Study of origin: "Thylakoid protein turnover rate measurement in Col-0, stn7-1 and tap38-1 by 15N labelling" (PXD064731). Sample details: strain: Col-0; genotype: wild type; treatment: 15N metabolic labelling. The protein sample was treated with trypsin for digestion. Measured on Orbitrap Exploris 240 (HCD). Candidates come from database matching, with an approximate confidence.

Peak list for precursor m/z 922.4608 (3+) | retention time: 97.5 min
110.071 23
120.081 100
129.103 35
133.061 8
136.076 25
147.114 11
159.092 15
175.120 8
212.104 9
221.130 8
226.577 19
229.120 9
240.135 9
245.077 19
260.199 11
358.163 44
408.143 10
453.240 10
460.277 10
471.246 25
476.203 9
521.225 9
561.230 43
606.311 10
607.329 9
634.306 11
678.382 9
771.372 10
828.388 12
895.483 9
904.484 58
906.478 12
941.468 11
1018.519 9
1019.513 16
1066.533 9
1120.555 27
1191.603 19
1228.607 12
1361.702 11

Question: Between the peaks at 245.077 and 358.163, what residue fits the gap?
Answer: The observed gap, 113.086, agrees with the residue mass of leucine or isoleucine (L/I), 113.084.

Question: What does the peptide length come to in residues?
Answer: 26 residues in total.

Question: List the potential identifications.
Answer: EDLLYPGGSFDPLGLATDPEAFAELK (0.99)

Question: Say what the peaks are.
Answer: F immonium = 120.081 | y8 = 904.484 | b3 = 358.163 | internal PGGSFD = 561.230 | y1-H2O = 129.103 | y10 = 1120.555 | Y immonium = 136.076 | b4 = 471.246 | b2 = 245.077 | y11 = 1191.603 | y9 = 1019.513 | b5 = 634.306 | y1 = 147.114 | y13 = 1361.702 | y2 = 260.199 | a5 = 606.311 | b4-H2O = 453.240 | y4 = 460.277 | y6 = 678.382 | internal PGG = 212.104 | y21²⁺ = 1066.533 | internal DL = 229.120

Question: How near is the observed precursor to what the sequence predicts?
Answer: Compared with the calculated m/z (922.4567), the error amounts to +4.4 ppm.

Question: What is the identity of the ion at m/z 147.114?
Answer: It is y1 at m/z 147.114: the last residue (K), charge 1+.

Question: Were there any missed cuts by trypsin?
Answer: No missed sites.

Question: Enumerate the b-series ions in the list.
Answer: b2, b3, b4 and b5.